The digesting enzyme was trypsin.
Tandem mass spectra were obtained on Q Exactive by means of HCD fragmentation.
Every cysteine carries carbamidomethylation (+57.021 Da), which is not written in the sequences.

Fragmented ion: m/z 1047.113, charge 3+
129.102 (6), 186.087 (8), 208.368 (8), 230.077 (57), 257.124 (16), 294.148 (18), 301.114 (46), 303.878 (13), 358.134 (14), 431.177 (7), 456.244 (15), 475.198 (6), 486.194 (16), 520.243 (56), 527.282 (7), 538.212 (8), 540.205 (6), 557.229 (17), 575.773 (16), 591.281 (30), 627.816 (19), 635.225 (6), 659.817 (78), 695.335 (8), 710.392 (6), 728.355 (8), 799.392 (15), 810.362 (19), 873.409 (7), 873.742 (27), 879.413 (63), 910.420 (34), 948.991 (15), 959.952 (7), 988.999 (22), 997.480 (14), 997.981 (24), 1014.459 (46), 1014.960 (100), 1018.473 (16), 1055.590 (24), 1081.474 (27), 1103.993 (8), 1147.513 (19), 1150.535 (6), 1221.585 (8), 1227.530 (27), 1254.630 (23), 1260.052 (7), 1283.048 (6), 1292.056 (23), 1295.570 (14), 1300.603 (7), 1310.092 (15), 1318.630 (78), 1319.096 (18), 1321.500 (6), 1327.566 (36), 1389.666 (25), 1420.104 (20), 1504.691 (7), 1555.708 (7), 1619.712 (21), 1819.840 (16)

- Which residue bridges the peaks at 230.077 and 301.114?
  Measured gap 71.037 versus residue mass 71.037: a match to alanine (A).

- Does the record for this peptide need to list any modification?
  Yes. Modification(s): oxidation on M28.

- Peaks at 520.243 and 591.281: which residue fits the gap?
  With a residue mass of 71.037, alanine (A) matches the gap of 71.038.

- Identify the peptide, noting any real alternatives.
  NDAGQAECSCQVTVDDAPASENTKAPEM(ox)K - almost certain

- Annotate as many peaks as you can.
  m/z 129.102: y1-H2O
m/z 186.087: internal-GQ
m/z 230.077: b2
m/z 257.124: internal-AGQ
m/z 294.148: y2
m/z 301.114: b3
m/z 358.134: b4
m/z 431.177: internal-TVDD
m/z 456.244: y4-CH4SO
m/z 475.198: internal-SCQV
m/z 486.194: b5
m/z 520.243: y4
m/z 527.282: y5-CH4SO
m/z 540.205: b6-NH3
m/z 557.229: b6
m/z 575.773: y10++
m/z 591.281: y5
m/z 627.816: y12-CH4SO++
m/z 659.817: y12++
m/z 695.335: y13++
m/z 810.362: y15++
m/z 910.420: y17++
m/z 959.952: y18++
m/z 1103.993: y20++
m/z 1147.513: y21++
m/z 1150.535: y10
m/z 1221.585: y11
m/z 1227.530: y22++
m/z 1254.630: y12-CH4SO
m/z 1260.052: y23-CH4SO++
m/z 1283.048: y23-H2O++
m/z 1292.056: y23++
m/z 1295.570: y24-CH4SO++
m/z 1300.603: y12-H2O
m/z 1318.630: y12
m/z 1327.566: y24++
m/z 1389.666: y13
m/z 1420.104: y26++
m/z 1504.691: y14
m/z 1619.712: y15
m/z 1819.840: y17

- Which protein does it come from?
  Myosin light chain kinase, smooth muscle (MYLK, Q15746), residues 1174 to 1202.

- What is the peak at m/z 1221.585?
  m/z 1221.585 is assigned as y11, that is, the last 11 residues (ASENTKAPEMK), charge 1+.

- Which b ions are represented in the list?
  b2, b3, b4, b5 and b6.

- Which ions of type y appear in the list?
  y2, y4, y5, y10, y11, y12, y13, y14, y15, y17, y18, y20, y21, y22, y23, y24 and y26.